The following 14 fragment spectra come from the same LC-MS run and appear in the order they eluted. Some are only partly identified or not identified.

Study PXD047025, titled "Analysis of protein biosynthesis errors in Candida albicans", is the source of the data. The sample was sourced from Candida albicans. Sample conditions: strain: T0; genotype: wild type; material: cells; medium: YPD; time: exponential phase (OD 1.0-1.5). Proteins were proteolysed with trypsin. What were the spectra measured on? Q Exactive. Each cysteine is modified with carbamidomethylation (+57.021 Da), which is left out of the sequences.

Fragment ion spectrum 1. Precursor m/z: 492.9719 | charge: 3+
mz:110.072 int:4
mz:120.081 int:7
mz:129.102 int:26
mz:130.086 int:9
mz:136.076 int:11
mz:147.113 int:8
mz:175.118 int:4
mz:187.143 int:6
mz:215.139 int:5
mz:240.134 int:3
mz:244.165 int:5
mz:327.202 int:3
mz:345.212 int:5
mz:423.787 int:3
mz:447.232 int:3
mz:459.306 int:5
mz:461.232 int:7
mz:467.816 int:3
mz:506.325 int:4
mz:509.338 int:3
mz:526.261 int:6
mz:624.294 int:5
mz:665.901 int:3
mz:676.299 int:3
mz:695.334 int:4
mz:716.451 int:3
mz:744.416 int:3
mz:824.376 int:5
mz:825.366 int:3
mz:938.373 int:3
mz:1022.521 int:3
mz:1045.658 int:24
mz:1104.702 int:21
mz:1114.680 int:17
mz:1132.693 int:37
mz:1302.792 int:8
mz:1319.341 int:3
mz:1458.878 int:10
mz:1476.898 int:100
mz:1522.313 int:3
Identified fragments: y1 at 147.113 | y3 at 345.212 | b7(2+) at 423.787 | b8(2+) at 459.306 | b9 at 1045.658 | b10 at 1132.693 | b12(2+) at 665.901 | y1-H2O at 129.102 | y1-NH3 at 130.086 | y3-H2O at 327.202 | y12-H2O at 1302.792 | b6-NH3 at 716.451 | b10-H2O at 1114.680 | a10 at 1104.702 | parent at 1476.898
Candidates, best first:
#1 RIRPPIIAQSPTK (confidence 95%)
Theoretical neutral mass: 1475.8936 Da
Backbone bonds with an ion: 5 of 12
Organism: Candida albicans
Precursor neutral mass: 1475.894 Da
Order not fixed by the main ion series: R1-I7, P11-T12

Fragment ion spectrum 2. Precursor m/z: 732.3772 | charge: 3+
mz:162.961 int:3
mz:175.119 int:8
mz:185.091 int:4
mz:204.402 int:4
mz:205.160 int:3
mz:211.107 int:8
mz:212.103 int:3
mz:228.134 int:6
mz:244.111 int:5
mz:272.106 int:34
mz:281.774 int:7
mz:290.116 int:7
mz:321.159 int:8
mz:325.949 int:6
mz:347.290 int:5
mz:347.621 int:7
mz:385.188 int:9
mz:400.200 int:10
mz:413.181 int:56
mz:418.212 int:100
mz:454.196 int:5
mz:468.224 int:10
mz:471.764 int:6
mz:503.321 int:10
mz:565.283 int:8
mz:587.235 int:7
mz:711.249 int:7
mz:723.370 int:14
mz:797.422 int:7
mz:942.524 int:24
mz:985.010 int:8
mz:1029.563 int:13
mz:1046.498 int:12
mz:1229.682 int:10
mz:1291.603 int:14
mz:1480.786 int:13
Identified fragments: y4 at 503.321 | y8 at 942.524 | y8(2+) at 471.764 | y9 at 1029.563 | y11 at 1229.682 | b2 at 228.134 | b2-NH3 at 211.107
Candidates, best first:
#1 VQTGTTQYSTVSPNVEVKEK (confidence 90%)
Theoretical neutral mass: 2194.1117 Da
Backbone bonds with an ion: 5 of 19
Precursor neutral mass: 2194.110 Da
Order not fixed by the main ion series: V1-Q2, T3-S9, T10-V11, P13-E16, V17-K20

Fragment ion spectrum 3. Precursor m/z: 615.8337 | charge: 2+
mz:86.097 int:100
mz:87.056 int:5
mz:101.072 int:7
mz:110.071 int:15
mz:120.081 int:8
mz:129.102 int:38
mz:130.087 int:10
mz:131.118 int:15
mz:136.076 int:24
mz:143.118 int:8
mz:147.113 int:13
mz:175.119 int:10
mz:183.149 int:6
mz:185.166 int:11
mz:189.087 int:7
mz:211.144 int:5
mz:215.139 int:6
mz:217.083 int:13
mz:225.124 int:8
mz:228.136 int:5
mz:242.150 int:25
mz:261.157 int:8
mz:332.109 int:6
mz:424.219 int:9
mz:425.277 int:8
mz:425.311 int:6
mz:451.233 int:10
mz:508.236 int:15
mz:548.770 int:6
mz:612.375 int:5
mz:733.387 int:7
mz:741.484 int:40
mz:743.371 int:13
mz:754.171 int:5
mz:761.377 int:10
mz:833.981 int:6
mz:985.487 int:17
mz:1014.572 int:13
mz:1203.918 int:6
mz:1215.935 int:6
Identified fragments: y1 at 147.113 | y7 at 741.484 | y10 at 1014.572 | b2 at 217.083 | b3 at 332.109 | y1-H2O at 129.102 | y1-NH3 at 130.087 | a2 at 189.087 | int PITI at 425.277 | immonium L/I at 86.097
Candidates, best first:
#1 TDDSAPITIVAK (confidence 65%)
Precursor neutral mass: 1229.653 Da

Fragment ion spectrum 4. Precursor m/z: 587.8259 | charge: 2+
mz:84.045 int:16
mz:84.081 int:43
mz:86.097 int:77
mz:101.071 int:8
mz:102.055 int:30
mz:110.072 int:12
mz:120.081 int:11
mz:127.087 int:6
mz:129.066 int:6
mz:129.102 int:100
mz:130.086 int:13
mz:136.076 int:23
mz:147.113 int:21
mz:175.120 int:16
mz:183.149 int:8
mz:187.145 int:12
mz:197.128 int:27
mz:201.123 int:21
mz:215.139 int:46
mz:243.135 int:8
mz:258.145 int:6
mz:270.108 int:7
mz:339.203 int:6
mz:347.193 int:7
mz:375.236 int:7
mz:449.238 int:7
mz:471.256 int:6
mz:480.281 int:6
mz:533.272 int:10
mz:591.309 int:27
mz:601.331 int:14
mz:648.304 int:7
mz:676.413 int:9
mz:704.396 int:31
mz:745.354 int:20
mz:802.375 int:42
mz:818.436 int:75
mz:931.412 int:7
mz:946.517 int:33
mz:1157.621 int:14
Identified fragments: y1 at 175.120 | y3 at 375.236 | y5 at 591.309 | y6 at 704.396 | y7 at 818.436 | y8 at 946.517 | b4 at 471.256 | b3-H2O at 339.203 | a2 at 201.123 | immonium E-H2O at 84.045 | immonium K-NH3 at 84.081 | immonium L/I at 86.097 | immonium E at 102.055
Candidates, best first:
#1 DLKNLSESLR (confidence 95%)
Theoretical neutral mass: 1173.6354 Da
Backbone bonds with an ion: 6 of 9
Organism: Candida albicans
Precursor neutral mass: 1173.637 Da
Order not fixed by the main ion series: D1-L2, S6-E7, S8-L9
Probably mixed in: ELEGPDWAEK, charge 2, m/z 587.28; its peaks: y1 at 147.113 | b2 at 243.135 | y3 at 347.193 | y4 at 533.272 | y6 at 745.354 | y7 at 802.375 | y8 at 931.412

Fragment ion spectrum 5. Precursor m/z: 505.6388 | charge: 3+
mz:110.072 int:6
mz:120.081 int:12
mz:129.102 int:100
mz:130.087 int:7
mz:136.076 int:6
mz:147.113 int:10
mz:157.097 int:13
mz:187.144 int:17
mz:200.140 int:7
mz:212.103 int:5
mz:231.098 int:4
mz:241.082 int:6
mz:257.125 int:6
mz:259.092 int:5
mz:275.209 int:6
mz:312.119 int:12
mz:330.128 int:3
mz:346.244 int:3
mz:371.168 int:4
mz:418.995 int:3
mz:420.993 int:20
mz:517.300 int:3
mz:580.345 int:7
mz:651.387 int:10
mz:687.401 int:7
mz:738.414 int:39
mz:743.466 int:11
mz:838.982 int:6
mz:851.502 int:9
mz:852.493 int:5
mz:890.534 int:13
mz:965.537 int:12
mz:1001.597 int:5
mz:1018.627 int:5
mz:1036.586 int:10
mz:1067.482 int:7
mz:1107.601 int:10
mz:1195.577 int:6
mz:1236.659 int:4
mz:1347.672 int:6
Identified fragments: y1 at 147.113 | y10(2+) at 580.345 | y1-H2O at 129.102 | y1-NH3 at 130.087
Candidates, best first:
#1 KLNSTNIRKAEIK (confidence 60%)
Precursor neutral mass: 1513.895 Da

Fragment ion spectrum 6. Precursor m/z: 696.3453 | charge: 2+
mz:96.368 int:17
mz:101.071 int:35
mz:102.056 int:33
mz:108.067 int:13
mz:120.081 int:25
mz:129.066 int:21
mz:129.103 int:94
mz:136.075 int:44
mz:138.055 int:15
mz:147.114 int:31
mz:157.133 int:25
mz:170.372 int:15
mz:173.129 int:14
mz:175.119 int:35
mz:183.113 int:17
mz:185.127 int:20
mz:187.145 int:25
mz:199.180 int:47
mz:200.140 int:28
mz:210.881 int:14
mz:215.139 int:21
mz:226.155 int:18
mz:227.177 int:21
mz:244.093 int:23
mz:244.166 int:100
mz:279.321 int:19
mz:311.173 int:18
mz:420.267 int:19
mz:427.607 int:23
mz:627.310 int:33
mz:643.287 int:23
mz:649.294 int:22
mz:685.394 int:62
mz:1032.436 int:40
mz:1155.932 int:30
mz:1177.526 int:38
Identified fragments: none made
Candidates, best first: not identified
Precursor neutral mass: 1390.676 Da

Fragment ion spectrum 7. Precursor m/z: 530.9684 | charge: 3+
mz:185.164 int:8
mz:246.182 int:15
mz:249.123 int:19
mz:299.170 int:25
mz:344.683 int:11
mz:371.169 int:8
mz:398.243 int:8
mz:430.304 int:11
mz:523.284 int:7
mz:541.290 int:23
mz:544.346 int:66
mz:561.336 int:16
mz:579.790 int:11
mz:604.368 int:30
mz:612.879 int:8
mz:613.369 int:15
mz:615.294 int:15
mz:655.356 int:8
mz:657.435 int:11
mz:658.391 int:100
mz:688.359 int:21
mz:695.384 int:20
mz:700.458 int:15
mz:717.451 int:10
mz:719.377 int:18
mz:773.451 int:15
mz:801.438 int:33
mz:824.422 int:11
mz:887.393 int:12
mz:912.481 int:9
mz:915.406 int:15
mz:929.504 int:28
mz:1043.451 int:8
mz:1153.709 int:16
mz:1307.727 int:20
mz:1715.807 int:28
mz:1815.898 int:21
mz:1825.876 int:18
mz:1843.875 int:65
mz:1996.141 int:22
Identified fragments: y5 at 561.336 | y6 at 658.391 | b2 at 249.123 | b6 at 719.377
Candidates, best first:
#1 FTDKNITLPSIVSR (confidence 65%)
Precursor neutral mass: 1589.883 Da
Probably mixed in: KFQHFIQGGDTGNREQFINALVK, charge 5, m/z 530.28; its peaks: y2 at 246.182 | y4 at 430.304 | b4 at 541.290 | y5 at 544.346 | b5 at 688.359 | b6 at 801.438 | b7 at 929.504 | b16 at 1843.875

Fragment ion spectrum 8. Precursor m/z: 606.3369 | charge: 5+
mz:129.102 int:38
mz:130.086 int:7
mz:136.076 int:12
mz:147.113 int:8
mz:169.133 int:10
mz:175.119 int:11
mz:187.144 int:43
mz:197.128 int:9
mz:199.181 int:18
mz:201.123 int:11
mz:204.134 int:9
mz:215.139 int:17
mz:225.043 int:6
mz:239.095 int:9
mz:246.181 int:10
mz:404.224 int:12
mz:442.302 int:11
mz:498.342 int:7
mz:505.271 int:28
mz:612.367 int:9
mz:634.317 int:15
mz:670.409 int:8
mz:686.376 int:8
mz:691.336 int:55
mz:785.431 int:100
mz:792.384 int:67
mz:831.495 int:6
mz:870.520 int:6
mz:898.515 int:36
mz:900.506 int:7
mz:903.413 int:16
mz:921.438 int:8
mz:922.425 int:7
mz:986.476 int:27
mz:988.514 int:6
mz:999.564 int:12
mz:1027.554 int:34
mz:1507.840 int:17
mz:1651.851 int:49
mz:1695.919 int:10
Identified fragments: none made
Candidates, best first: unidentified
Precursor neutral mass: 3026.648 Da
Seems to contain ions of: TLRLWDLETGETTQR, charge 3, m/z 606.98; its peaks: y1 at 175.119 | b2 at 215.139 | y3 at 404.224 | y4 at 505.271 | y5 at 634.317 | y6 at 691.336 | b6 at 785.431 | y7 at 792.384 | b7 at 898.515 | b8 at 1027.554

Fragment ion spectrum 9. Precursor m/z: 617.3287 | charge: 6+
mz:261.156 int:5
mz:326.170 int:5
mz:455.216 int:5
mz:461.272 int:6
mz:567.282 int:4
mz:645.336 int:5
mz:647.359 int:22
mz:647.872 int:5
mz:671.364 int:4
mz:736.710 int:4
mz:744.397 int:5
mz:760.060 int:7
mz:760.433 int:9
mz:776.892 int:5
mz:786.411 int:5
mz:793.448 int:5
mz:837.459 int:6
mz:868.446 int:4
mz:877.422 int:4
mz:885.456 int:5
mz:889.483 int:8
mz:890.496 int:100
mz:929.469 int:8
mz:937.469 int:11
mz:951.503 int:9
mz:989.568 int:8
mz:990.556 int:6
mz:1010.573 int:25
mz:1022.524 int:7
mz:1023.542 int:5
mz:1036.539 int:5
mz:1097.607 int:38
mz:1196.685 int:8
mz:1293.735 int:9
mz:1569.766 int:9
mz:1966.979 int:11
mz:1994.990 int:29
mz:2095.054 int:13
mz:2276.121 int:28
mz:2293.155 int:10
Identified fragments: none made
Candidates, best first: not identified
Precursor neutral mass: 3697.929 Da

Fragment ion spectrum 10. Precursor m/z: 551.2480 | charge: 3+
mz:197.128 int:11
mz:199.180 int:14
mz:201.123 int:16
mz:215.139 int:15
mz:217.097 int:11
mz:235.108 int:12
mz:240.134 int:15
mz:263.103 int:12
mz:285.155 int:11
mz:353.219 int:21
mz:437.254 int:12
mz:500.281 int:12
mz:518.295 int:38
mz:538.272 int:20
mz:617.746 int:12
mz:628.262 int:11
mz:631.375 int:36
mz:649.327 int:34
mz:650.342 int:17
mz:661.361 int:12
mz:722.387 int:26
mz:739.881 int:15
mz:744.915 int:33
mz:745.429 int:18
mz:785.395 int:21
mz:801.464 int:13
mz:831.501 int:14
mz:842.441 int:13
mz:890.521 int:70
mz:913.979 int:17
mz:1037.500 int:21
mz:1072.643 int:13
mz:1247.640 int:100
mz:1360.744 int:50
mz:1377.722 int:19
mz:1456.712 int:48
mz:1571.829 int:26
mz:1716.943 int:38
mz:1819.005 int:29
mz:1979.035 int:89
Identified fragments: none made
Candidates, best first: unknown
Precursor neutral mass: 1650.722 Da

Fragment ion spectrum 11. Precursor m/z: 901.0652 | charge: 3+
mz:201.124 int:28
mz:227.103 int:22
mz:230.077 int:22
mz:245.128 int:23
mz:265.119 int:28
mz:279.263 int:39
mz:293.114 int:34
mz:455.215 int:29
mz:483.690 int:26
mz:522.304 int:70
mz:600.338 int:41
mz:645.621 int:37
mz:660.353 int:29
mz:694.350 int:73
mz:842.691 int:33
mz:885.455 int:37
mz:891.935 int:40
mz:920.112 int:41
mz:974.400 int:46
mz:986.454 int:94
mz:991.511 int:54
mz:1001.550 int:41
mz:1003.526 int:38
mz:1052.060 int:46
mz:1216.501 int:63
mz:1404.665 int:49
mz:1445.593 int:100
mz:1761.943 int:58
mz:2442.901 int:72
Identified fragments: y4 at 522.304 | y6 at 694.350 | y8 at 986.454 | y10 at 1216.501 | y13 at 1445.593 | y2-NH3 at 245.128 | int GGD at 230.077 | int PEID at 455.215
Candidates, best first:
#1 ADKFPEIDTPAAGGDDDYEGDFLSR (confidence 60%)
Precursor neutral mass: 2700.174 Da

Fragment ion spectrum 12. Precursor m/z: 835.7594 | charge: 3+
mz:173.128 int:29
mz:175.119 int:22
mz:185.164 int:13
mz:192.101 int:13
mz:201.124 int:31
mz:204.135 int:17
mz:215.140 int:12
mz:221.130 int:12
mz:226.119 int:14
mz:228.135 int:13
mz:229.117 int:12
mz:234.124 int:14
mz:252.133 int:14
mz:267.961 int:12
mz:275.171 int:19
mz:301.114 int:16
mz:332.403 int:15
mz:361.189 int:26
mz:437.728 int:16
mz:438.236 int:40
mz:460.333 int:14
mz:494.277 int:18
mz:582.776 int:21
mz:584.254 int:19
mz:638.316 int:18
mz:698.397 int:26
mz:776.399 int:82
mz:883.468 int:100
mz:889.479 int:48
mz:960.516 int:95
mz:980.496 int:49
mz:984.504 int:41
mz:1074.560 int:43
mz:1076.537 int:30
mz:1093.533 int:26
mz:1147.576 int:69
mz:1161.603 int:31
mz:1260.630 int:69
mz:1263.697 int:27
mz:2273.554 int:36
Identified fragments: none made
Candidates, best first: unassigned
Precursor neutral mass: 2504.256 Da

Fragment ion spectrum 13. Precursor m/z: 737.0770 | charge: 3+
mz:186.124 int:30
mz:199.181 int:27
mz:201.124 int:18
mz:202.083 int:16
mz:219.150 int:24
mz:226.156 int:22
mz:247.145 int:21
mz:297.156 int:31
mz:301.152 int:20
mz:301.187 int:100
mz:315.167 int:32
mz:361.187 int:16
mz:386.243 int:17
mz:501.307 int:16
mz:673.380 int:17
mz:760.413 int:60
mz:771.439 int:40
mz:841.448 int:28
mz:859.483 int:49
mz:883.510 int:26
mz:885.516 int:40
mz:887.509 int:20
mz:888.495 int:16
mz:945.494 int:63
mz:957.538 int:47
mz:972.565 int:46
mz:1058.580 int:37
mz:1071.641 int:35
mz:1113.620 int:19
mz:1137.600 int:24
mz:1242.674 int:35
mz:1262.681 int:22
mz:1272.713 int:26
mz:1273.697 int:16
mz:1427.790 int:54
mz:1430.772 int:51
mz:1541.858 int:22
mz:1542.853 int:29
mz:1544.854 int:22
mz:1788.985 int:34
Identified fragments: none made
Candidates, best first: no confident match
Precursor neutral mass: 2208.209 Da

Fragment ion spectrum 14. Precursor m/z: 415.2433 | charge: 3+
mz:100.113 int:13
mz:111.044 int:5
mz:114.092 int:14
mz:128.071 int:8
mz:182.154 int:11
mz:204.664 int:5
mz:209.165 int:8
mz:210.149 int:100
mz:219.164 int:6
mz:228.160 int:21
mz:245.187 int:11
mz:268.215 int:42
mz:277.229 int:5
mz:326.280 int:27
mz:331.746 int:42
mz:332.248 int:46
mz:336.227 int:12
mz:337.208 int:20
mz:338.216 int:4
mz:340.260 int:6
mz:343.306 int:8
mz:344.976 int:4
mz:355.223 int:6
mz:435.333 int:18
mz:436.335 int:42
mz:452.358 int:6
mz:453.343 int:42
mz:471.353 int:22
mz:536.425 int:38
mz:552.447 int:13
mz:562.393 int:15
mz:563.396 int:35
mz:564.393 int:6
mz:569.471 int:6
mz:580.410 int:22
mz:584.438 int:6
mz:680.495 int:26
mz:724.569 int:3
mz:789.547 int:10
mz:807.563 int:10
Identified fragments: none made
Candidates, best first: unidentified
Precursor neutral mass: 1242.708 Da